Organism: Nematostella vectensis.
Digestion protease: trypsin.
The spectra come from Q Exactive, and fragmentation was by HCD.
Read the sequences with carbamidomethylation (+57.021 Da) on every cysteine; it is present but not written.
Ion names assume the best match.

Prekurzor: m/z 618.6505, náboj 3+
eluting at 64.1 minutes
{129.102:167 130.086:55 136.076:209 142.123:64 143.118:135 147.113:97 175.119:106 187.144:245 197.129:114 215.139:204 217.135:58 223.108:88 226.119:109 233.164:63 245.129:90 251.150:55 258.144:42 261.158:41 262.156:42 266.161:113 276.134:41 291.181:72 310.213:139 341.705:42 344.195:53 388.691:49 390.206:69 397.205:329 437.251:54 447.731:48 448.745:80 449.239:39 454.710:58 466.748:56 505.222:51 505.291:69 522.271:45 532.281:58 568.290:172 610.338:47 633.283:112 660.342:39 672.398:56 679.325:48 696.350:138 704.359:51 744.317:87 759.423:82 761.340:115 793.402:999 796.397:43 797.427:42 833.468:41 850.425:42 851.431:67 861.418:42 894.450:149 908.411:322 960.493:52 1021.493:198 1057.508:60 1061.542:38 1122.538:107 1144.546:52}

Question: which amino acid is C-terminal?
R, that is, arginine.

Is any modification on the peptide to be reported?
The answer is no.

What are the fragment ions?
793.402 -> y6 | 397.205 -> y6²⁺ | 136.076 -> immonium Y | 568.290 -> y4 | 894.450 -> y7 | 696.350 -> y5 | 266.161 -> b2 | 226.119 -> int. PQ | 175.119 -> y1 | 245.129 -> int. PF | 1057.508 -> y8 | 217.135 -> int. PF-CO | 437.251 -> y3 | 344.195 -> int. PFV | 960.493 -> b8 | 1144.546 -> y9 | 388.691 -> y6-NH3²⁺ | 447.731 -> y7²⁺ | 679.325 -> y5-NH3 | 522.271 -> b9-H2O²⁺ | 797.427 -> b7 | 850.425 -> y14-NH3²⁺ | 276.134 -> y4-NH3²⁺ | 1061.542 -> b9

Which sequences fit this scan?
HKPFVTSYTPQMYVR (confidence 0.99)

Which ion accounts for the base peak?
The peak at m/z 793.402 is assigned to y6, which represents the last 6 residues (PQMYVR), charge 1+.